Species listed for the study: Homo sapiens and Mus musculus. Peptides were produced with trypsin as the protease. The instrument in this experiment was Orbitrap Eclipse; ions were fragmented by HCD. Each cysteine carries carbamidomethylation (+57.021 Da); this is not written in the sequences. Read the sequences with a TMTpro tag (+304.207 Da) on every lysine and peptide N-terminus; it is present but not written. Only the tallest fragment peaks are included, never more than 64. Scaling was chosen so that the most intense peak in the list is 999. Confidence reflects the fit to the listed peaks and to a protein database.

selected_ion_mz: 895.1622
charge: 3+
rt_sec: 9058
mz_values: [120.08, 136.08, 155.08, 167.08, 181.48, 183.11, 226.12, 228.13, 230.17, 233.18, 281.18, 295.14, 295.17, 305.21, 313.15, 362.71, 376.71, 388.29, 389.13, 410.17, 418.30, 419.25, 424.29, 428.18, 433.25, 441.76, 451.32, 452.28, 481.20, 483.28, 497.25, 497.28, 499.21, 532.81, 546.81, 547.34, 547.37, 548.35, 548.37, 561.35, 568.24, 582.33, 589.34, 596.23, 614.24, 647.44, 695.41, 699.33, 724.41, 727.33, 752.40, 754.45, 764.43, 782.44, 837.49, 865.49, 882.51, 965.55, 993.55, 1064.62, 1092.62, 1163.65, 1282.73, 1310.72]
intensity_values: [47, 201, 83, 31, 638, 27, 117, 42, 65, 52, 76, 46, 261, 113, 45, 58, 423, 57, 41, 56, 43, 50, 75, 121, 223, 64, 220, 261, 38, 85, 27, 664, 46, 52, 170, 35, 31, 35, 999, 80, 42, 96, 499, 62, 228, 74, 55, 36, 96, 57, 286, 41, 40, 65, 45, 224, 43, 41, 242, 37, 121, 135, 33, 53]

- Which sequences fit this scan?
  #1 FHYLQVAFPGASDADLVPK | 99%

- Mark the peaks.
  imm. F = 120.08; imm. Y = 136.08; int(PG) = 155.08; int(PGA) = 226.12; int(QV) = 228.13; b2++ = 295.17; tag ion = 305.21; int(PGAS) = 313.15; b3++ = 376.71; int(SDAD) = 389.13; a1+ = 424.29; int(PGASD) = 428.18; b4++ = 433.25; y1+ = 451.32; b1+ = 452.28; b5++ = 497.28; int(PGASDA) = 499.21; b6++ = 546.81; y2+ = 548.37; a2+ = 561.35; b7++ = 582.33; b2+ = 589.34; y3+ = 647.44; a3+ = 724.41; b3+ = 752.40; a4+ = 837.49; b4+ = 865.49; a5+ = 965.55; b5+ = 993.55; a6+ = 1064.62; b6+ = 1092.62; b7+ = 1163.65; a8+ = 1282.73; b8+ = 1310.72

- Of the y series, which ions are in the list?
  y1, y2 and y3.

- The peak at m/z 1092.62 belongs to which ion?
  mz=1092.62; ion=b6+; description=the first 6 residues (FHYLQV), charge 1+